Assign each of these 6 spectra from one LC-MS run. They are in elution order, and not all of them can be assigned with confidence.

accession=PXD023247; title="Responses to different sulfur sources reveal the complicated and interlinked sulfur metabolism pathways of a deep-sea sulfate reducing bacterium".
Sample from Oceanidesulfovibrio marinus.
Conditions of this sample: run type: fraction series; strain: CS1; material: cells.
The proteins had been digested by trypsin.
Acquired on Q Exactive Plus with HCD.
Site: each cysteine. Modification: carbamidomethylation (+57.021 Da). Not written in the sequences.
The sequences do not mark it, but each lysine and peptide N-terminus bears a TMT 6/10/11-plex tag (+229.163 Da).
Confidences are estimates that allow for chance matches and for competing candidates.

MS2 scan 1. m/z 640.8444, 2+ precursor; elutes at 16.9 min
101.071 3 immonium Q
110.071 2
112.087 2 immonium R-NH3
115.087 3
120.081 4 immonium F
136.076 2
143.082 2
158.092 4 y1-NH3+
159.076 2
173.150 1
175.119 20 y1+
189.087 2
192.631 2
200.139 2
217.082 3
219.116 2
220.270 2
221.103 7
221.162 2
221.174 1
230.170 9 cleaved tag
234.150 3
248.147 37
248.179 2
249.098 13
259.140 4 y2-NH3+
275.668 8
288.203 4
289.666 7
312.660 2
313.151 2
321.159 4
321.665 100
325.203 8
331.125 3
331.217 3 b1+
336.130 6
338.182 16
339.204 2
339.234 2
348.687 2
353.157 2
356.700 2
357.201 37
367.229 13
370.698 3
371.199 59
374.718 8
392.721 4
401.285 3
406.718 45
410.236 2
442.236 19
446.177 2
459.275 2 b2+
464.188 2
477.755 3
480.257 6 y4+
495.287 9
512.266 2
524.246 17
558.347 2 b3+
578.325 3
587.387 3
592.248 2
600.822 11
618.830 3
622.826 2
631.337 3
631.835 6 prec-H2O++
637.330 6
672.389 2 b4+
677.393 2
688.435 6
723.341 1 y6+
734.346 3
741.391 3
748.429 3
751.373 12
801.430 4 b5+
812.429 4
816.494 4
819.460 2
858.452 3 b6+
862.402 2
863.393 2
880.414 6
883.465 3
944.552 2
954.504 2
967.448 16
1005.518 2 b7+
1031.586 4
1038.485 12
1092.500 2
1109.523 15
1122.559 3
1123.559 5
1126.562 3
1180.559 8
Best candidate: TQVNEGFTR
Match confidence: 85%
Alternatives: none
Elemental formula: C52[13C]4H90N15[15N]O18 | Monoisotopic mass: 1279.6724 Da | Mass error: +1.5 ppm | Bonds covered: 8 of 8 | Neutral mass: 1279.674 Da

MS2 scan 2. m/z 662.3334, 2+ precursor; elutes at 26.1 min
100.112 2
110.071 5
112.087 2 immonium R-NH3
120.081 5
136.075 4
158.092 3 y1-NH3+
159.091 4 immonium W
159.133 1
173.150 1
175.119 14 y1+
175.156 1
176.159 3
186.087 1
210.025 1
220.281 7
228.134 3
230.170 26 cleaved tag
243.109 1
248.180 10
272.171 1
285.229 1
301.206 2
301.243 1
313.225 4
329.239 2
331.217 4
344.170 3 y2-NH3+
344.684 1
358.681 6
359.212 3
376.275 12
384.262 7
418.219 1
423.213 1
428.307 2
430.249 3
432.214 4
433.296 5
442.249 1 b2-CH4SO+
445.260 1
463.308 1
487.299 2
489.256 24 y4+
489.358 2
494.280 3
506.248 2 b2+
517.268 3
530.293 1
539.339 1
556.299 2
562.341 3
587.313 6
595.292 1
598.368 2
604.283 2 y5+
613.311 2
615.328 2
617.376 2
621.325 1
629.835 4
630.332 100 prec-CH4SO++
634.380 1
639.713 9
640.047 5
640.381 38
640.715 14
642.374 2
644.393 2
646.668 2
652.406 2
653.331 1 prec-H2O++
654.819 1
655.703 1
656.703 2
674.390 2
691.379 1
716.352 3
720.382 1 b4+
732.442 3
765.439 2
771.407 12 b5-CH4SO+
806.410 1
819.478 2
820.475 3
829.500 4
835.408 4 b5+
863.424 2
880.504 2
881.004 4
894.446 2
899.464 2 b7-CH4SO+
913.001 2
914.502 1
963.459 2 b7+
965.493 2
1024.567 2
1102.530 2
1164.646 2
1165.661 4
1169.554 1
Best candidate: M[Oxidation]ELTN[Deamidated]GAWR
Match confidence: 55%
Alternatives: none
Neutral mass: 1322.652 Da

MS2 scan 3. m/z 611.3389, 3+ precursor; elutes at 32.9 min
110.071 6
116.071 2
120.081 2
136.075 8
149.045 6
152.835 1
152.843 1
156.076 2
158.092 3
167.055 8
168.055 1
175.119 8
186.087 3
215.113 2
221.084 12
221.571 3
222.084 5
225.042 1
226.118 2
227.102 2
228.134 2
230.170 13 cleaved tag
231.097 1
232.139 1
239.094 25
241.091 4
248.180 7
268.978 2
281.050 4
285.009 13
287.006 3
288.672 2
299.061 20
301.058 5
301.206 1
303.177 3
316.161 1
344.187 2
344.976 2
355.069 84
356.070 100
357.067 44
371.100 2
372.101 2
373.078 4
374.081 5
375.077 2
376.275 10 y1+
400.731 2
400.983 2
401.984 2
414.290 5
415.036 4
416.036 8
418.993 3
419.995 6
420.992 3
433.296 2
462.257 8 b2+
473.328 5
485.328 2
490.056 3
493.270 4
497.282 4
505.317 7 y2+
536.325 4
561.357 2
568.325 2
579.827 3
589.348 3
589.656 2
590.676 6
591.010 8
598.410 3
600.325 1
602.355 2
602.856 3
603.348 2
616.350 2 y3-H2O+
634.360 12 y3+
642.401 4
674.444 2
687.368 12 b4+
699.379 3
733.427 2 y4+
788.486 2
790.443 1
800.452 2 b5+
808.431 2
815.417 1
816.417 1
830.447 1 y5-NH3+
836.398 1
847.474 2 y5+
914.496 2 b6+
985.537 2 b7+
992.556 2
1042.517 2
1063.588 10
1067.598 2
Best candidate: TMPQLNANVEEK
Match confidence: 90%
Alternatives: none
Elemental formula: C73[13C]8H136N18[15N]2O25S | Monoisotopic mass: 1830.9915 Da | Mass error: +1.8 ppm | Bonds covered: 9 of 11 | Neutral mass: 1830.995 Da

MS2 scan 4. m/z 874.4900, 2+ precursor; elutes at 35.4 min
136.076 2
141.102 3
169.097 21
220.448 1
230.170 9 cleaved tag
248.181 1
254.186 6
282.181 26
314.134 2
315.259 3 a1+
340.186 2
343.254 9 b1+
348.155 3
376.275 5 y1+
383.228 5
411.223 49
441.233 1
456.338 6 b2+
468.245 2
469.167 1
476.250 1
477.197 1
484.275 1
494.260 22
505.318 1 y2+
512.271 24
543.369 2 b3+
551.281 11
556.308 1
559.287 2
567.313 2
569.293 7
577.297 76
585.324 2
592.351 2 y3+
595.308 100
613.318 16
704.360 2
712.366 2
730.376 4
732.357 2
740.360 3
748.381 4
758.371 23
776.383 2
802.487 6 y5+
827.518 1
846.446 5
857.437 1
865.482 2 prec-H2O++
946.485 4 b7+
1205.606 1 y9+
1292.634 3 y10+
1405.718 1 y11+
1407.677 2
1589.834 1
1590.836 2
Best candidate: LISGCGEPLSEK
Match confidence: 85%
Alternatives: none
Elemental formula: C70[13C]8H132N16[15N]2O24S | Monoisotopic mass: 1746.9592 Da | Mass error: +3.6 ppm | Bonds covered: 7 of 11 | Neutral mass: 1746.965 Da

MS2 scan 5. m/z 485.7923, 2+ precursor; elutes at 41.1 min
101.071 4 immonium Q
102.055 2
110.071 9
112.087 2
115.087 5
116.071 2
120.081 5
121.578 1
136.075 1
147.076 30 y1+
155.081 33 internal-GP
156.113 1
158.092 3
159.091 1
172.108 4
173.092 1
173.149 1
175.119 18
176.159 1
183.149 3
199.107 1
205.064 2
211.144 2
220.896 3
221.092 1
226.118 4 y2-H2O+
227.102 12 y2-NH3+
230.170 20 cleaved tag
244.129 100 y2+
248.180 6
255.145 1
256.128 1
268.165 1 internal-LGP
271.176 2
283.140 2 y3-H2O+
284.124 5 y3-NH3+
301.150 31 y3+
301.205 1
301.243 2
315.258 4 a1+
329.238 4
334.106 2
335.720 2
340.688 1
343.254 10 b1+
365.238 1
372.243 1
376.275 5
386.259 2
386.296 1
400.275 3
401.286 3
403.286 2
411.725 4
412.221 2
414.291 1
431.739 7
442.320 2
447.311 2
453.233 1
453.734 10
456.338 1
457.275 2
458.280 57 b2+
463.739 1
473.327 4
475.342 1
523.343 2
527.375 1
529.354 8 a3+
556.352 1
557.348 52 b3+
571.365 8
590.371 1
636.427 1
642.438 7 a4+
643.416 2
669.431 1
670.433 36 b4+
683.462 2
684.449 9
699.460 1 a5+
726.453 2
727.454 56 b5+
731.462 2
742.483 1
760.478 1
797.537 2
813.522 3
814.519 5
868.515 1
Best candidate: LDVLGPQ
Match confidence: 98%
Alternatives: none
Elemental formula: C41[13C]4H76N9[15N]O13 | Monoisotopic mass: 969.5698 Da | Mass error: +0.3 ppm | Bonds covered: 6 of 6 | Neutral mass: 969.570 Da

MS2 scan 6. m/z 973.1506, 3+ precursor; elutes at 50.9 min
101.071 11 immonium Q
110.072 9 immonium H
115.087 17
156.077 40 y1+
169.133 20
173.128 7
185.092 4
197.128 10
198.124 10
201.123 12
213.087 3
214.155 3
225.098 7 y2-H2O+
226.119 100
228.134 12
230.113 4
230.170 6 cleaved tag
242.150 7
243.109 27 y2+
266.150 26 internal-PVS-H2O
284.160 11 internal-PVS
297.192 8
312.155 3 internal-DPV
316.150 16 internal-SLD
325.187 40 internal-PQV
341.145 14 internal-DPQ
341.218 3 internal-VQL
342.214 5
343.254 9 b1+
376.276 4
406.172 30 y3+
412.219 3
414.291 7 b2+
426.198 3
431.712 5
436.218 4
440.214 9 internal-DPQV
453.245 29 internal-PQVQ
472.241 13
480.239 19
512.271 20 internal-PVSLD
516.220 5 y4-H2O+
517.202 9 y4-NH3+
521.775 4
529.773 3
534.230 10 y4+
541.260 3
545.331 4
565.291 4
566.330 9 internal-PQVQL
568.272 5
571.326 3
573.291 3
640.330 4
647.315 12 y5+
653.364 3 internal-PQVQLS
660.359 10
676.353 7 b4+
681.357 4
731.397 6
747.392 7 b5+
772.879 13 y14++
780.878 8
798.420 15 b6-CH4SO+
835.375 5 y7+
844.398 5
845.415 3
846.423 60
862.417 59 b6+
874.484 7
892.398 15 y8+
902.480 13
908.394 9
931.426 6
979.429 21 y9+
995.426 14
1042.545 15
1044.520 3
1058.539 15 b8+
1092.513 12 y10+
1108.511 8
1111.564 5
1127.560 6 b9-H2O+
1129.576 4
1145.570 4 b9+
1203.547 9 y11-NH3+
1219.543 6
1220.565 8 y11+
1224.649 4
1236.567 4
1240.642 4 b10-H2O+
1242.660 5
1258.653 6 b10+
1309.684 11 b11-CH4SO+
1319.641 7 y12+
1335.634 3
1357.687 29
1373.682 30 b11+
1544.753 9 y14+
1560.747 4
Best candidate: LAM[Oxidation]DADPVSLDPQVQLSGGMLQYSH
Match confidence: 98%
Alternatives: none
Elemental formula: C123[13C]4H202N31[15N]O42S2 | Monoisotopic mass: 2916.4200 Da | Mass error: +3.4 ppm | Bonds covered: 20 of 24 | Neutral mass: 2916.430 Da